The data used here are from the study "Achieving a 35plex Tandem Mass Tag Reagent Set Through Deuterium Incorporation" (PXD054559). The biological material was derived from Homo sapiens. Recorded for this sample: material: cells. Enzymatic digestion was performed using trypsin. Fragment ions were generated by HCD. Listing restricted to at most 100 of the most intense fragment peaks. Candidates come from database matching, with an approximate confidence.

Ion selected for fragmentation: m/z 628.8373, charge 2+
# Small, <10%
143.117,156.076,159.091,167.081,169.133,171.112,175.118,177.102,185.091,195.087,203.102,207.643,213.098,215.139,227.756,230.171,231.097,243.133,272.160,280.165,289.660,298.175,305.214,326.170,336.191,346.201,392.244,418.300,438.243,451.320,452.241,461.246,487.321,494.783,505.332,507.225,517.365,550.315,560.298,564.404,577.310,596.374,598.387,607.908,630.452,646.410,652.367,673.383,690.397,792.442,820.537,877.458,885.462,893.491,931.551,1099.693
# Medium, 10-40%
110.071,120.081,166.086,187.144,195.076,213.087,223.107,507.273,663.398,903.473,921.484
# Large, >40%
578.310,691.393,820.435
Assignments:
166.086 y1
223.107 y2
336.191 y3
392.244 b1
507.273 b2
578.310 b3
691.393 b4
820.435 b5
921.484 b6
560.298 b3-H2O
673.383 b4-H2O
903.473 b6-H2O
550.315 a3
663.398 a4
792.442 a5
893.491 a6
143.117 internal LG-CO
171.112 internal LG
187.144 internal TL-CO
203.102 internal ET-CO
213.087 internal ET-H2O
215.139 internal TL
231.097 internal ET
243.133 internal LE
272.160 internal TLG
120.081 immonium F
305.214 intact tag
Assignment: [TMTpro]-SDALETLGF 0.99
Modifications: a TMTpro tag on the N-terminus
Chemical formula: C50[13C]7H90N10[15N]2O19
Precursor mass error: -1.6 ppm
Intensity explained: 80%
Bonds covered: 8 of 8
Protein: Heterogeneous nuclear ribonucleoprotein L (HNRNPL, P14866)
Protein positions: 553-561
Protein's organism: Homo sapiens
Peptide ends: one end was not made by the enzyme
Residues whose order the peaks leave open: none